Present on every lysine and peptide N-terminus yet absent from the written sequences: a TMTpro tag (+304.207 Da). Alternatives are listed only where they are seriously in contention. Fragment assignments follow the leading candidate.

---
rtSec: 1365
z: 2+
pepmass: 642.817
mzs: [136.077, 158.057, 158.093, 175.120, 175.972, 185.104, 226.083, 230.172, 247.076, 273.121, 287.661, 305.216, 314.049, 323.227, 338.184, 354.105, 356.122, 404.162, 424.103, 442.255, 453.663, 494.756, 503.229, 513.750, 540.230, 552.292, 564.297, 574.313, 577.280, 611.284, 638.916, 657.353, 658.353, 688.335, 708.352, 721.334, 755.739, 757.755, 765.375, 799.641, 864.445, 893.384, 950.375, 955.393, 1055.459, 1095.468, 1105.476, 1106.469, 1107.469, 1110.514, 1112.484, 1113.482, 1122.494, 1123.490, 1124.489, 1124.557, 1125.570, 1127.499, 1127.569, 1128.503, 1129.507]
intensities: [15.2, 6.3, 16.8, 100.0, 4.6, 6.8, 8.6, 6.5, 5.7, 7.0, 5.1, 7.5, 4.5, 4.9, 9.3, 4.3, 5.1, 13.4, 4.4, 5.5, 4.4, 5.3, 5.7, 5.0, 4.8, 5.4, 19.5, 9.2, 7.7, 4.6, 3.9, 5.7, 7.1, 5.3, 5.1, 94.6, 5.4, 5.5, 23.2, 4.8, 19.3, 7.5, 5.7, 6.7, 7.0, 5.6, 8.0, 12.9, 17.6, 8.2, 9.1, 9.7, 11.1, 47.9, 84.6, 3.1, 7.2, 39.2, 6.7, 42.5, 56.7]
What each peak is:
  158.09 y1-NH3
  175.12 y1
  273.12 y2-NH3
  305.22 tag ion
  404.16 y3-NH3
  503.23 y4-NH3
  564.30 b3
  577.28 y5
  708.35 b5
  721.33 y7
  765.38 b6
  864.45 b7
  893.38 y9
  1110.51 b9
Possible sequences:
1) SGDSGGVMDR (firm, 98%)
Modified residues: only the fixed ones; Cleavages seen: 6 of 9; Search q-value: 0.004; Organism: Mus musculus; Precursor neutral mass: 1283.619 Da; Order not shown by the fragments: G2-D3, S4-G5, M8-D9

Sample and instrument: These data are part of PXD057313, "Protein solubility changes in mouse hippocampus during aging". Sample species: Mus musculus. Experimental condition: run type: fraction series; material: hippocampus; fraction: 20. Proteolysis was carried out with trypsin. Peptides were fragmented with HCD and the spectra were recorded on Orbitrap Exploris 480.